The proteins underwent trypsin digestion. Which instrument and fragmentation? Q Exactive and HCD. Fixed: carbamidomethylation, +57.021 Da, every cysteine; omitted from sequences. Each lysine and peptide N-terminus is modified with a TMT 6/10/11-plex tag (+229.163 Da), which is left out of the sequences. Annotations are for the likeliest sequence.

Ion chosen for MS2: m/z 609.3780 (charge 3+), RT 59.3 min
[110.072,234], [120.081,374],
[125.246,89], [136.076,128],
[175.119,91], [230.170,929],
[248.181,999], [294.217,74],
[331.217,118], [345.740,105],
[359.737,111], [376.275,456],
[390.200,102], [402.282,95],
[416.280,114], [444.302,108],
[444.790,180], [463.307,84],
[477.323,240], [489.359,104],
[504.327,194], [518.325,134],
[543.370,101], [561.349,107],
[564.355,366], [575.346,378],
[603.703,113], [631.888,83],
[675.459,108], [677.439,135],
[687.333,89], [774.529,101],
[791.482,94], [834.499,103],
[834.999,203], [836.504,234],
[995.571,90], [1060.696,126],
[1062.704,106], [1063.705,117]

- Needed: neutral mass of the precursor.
  (m/z − 1.00728) × 3 = 1825.112 Da.

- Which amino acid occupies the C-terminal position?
  K, lysine.

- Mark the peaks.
  y1 +K = 376.275 | y2 +T = 477.323 | y3 +S = 564.355 | y4 +L = 677.439 | y5 +N = 791.482 | y7 +GF = 995.571 | b1++ +K = 294.217 | b2++ +M = 359.737 | b3++ +L = 416.280 | b4++ +G = 444.790 | b5++ +F = 518.325 | b6++ +N = 575.346 | b7++ +L = 631.888 | parent-NH3+++ = 603.703 | F immonium = 120.081 | tag ion = 230.170

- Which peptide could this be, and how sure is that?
  KMLGFNLSTK (almost certain, 99%)

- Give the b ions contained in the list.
  b1, b2, b3, b4, b5, b6 and b7.

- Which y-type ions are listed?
  y1, y2, y3, y4, y5 and y7.